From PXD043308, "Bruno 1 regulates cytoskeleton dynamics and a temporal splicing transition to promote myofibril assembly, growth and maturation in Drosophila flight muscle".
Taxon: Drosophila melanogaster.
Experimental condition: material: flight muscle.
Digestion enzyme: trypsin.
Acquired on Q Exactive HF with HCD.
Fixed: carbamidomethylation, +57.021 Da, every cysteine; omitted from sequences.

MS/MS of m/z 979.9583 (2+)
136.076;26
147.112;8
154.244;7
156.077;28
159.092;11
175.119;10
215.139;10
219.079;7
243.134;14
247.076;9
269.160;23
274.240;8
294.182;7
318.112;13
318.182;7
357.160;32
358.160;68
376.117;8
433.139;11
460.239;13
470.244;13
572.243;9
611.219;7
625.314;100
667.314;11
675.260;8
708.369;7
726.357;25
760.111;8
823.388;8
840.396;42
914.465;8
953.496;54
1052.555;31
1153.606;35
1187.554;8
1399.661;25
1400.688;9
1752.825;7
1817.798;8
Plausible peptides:
#1 IEDMADMTVLNTPCVLH, 99%
Mods: only the fixed ones
Intensity explained: 76%
Cleavages seen: 12 of 16
Residues whose order the peaks leave open: I1-E2, M4-A5, P13-V15
Fragment matches:
- y1, 156.08
- a2, 215.14
- int(DM-28), 219.08
- b2, 243.13
- int(DM), 247.08
- y2, 269.16
- int(DMA), 318.11
- int(PCV), 357.16
- b3, 358.16
- int(EDM), 376.12
- int(DMAD), 433.14
- int(PCVL), 470.24
- y5, 625.31
- b6, 675.26
- y6, 726.36
- y7-17, 823.39
- y7, 840.40
- y8, 953.50
- y9, 1052.56
- y10, 1153.61
- y12, 1399.66